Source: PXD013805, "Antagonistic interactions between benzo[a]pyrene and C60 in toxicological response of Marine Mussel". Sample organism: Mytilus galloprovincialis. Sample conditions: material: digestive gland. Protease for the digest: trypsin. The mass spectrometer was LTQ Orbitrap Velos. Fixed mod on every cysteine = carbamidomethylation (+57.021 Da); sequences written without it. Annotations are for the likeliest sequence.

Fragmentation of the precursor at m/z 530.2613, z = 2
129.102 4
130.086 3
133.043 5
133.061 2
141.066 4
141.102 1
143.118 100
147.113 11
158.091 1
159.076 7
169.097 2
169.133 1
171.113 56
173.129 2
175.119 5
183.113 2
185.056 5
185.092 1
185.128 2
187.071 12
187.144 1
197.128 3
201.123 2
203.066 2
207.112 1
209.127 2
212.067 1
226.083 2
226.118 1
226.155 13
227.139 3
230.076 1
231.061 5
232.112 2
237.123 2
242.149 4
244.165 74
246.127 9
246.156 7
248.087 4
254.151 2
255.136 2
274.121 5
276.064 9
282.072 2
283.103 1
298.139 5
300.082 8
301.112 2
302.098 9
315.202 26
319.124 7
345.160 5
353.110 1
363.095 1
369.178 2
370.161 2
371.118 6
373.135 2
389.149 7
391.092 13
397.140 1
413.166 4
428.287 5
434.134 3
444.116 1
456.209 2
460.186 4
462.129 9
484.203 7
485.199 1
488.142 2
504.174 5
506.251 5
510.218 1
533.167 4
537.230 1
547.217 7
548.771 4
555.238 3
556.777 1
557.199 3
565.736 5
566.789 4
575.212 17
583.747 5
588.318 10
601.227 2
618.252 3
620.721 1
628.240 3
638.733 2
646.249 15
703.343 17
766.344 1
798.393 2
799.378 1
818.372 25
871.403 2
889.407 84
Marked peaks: 147.113 is y1 +K, 244.165 is y2 +P, 315.202 is y3 +A, 428.287 is y4 +L, 588.318 is y5 +C, 703.343 is y6 +D, 818.372 is y7 +D, 889.407 is y8 +A, 171.113 is b2 +AV, 242.149 is b3 +A, 129.102 is y1-18, 130.086 is y1-17, 226.155 is y2-18, 227.139 is y2-17, 871.403 is y8-18, 143.118 is a2, 141.102 is internal AP-28, 159.076 is internal AD-28, 169.097 is internal AP, 185.128 is internal LA, 187.071 is internal AD, 203.066 is internal DD-28, 231.061 is internal DD, 246.127 is internal CL-28, 274.121 is internal CL, 276.064 is internal DC, 302.098 is internal ADD, 345.160 is internal CLA, 389.149 is internal DCL, 391.092 is internal DDC, 460.186 is internal DCLA, 462.129 is internal ADDC, 504.174 is internal DDCL, 133.043 is imm. C(cam)
Ranked matches: {"AVADDCLAPK": "99%"}
PTMs: only the fixed ones
Formula: C44H74N12O16S
Monoisotopic mass: 1058.5066 Da
Precursor error: +1.3 ppm
Intensity explained: 72%
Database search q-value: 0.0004
Protein: Programmed cell death protein 4 (MGAL_10B022127, A0A8B6GZ77)
Location: 258-267